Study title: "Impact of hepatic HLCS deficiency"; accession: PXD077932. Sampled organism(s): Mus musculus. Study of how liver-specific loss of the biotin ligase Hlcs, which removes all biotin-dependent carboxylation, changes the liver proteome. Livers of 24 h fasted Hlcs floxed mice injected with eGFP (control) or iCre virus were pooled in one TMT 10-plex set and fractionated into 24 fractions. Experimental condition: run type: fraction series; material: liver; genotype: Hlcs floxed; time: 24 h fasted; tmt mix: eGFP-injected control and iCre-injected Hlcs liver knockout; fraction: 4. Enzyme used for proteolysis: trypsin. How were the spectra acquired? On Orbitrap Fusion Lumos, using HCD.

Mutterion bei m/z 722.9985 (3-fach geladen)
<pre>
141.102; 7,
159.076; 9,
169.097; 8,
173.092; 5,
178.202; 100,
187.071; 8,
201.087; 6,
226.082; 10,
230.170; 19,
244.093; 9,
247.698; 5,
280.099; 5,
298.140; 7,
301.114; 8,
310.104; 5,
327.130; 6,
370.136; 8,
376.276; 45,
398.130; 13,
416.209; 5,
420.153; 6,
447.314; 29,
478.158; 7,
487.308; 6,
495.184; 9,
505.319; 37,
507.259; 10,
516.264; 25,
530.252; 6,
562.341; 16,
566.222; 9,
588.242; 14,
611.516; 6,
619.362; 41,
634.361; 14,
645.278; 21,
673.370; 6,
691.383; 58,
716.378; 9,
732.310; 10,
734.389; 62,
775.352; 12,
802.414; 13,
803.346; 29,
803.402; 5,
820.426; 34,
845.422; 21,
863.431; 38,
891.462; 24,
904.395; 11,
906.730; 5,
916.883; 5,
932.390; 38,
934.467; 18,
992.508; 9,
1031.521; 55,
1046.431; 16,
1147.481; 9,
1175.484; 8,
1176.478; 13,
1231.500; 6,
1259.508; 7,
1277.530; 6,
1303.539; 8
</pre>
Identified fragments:
* 376.28 = y_1
* 505.32 = y_2
* 634.36 = y_3
* 691.38 = y_4
* 820.43 = y_5
* 891.46 = y_6
* 992.51 = y_7
* 416.21 = b_3
* 530.25 = b_4
* 645.28 = b_5
* 732.31 = b_6
* 803.35 = b_7
* 932.39 = b_8
* 1046.43 = b_9
* 1175.48 = b_10
* 588.24 = b_10++
* 487.31 = y_2-H2O
* 673.37 = y_4-H2O
* 802.41 = y_5-H2O
* 803.40 = y_5-NH3
* 1259.51 = b_11-NH3
* 775.35 = a_7
* 904.40 = a_8
* 1147.48 = a_10
* 230.17 = cleaved tag
Matches:
* RMQNDSAENETAEGEEK(tmt) | 0.99
Calculated mass: 2165.9698 Da
Precursor mass error: +1.8 ppm
Explained intensity: 42%
Cleavages seen: 14 of 16
Source protein: Caldesmon 1 (Cald1, E9QA15)
Location: 136-152
Order taken from the database: R1-Q3